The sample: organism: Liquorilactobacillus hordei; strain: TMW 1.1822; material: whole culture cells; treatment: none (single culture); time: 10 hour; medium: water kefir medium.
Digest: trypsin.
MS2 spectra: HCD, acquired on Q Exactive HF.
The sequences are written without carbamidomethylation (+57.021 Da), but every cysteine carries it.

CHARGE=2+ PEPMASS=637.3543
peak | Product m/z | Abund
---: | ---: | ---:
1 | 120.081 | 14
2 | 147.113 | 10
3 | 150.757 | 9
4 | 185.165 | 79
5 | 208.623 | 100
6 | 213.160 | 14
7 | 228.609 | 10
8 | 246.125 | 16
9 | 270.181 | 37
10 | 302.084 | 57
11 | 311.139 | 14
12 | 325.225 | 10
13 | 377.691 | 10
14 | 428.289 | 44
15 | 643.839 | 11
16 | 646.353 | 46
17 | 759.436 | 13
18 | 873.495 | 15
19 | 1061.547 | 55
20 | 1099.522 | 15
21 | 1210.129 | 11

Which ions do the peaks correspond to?
147.113: y1, 428.289: y4, 646.353: y6, 759.436: y7, 873.495: y8, 1061.547: y10, 213.160: b2, 270.181: b3, 185.165: a2

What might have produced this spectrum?
VLGMNLSMPLAK
Match confidence: secure
Close rivals: none close

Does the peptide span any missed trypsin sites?
No, none.

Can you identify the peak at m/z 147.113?
The signal at m/z 147.113 is annotated y1: the last residue (K), charge 1+.